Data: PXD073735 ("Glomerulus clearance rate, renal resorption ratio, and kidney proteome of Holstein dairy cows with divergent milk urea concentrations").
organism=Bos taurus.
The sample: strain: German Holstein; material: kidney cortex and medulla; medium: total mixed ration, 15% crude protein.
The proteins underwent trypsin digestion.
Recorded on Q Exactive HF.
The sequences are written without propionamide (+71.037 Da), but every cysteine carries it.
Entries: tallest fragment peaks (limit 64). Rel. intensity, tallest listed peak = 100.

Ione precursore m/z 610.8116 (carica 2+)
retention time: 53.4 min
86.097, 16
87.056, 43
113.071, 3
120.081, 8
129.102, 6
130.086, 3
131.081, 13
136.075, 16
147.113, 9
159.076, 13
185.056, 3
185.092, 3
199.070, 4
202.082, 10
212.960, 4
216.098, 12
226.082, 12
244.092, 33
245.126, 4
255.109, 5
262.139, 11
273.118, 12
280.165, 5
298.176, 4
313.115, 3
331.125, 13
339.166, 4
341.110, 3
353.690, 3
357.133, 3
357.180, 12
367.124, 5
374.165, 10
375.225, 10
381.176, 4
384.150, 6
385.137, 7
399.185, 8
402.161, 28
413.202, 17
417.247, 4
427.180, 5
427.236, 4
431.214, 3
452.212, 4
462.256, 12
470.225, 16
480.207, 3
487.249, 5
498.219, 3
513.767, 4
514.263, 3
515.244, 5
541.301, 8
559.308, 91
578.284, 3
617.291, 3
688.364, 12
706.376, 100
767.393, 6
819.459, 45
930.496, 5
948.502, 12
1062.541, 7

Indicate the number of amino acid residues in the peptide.
It contains 11 residues.

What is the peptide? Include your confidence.
ASNEIFPSLDK
ID confidence: almost certain

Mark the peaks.
y1 at 147.113; y2 at 262.139; y3 at 375.225; y4 at 462.256; y5 at 559.308; y6 at 706.376; y6^2+ at 353.690; y7 at 819.459; y8 at 948.502; y9 at 1062.541; b2 at 159.076; b3 at 273.118; b4 at 402.161; b5 at 515.244; y1-H2O at 129.102; y1-NH3 at 130.086; y5-H2O at 541.301; y6-H2O at 688.364; y8-H2O at 930.496; b3-H2O at 255.109; b4-H2O at 384.150; b4-NH3 at 385.137; b5-NH3 at 498.219; a2 at 131.081; a3 at 245.126; a4 at 374.165; a5 at 487.249; int(PS) at 185.092; int(SN) at 202.082; int(NE-CO) at 216.098; int(NE-H2O) at 226.082; int(NE) at 244.092; int(PSL-H2O) at 280.165; int(PSL) at 298.176; int(SNE-H2O) at 313.115; int(SNE) at 331.125; int(PSLD) at 413.202; imm L/I at 86.097; imm N at 87.056; imm F at 120.081

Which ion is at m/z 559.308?
The peak at m/z 559.308 is assigned to y5, which represents the last 5 residues (PSLDK), charge 1+.